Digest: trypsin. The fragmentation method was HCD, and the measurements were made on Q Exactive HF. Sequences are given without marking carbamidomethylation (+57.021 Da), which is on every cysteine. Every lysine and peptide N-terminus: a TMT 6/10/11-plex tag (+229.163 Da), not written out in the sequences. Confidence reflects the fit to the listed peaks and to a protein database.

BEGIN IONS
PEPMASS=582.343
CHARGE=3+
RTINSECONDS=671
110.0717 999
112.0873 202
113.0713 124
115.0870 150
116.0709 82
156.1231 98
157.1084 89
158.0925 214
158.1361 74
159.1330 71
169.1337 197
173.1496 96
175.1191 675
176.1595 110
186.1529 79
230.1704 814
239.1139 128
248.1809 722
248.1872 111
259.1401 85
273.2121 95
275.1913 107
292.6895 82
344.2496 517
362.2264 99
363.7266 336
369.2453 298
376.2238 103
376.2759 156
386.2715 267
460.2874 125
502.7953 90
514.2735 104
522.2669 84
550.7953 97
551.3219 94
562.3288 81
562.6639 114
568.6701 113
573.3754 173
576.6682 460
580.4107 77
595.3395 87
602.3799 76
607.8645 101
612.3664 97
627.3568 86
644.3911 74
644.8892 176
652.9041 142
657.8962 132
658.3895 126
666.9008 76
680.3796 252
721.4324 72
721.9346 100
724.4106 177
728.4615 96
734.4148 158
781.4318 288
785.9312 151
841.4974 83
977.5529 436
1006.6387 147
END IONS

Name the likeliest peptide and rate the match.
RPERPVGPLTHTR [99%]

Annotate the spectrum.
110.07 = immonium H; 112.09 = immonium R-NH3; 157.11 = y1-H2O; 158.09 = y1-NH3; 175.12 = y1; 230.17 = intact tag; 239.11 = internal-TH; 259.14 = y2-NH3; 376.22 = b4-NH3(2+); 386.27 = b1; 502.80 = b7-NH3(2+); 514.27 = y4; 551.32 = b8-NH3(2+); 576.67 = p-NH3(3+); 595.34 = b3-NH3; 607.86 = b9-NH3(2+); 612.37 = b3; 627.36 = y5; 657.90 = b10-H2O(2+); 658.39 = b10-NH3(2+); 666.90 = b10(2+); 680.38 = y12(2+); 724.41 = y6; 781.43 = y7; 977.55 = y9

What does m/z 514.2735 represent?
For m/z 514.2735, the assignment is y4: the last 4 residues (THTR), charge 1+.

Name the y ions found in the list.
y1, y4, y5, y6, y7, y9 and y12.

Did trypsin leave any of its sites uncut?
No missed sites.

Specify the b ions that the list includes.
b1, b3 and b10.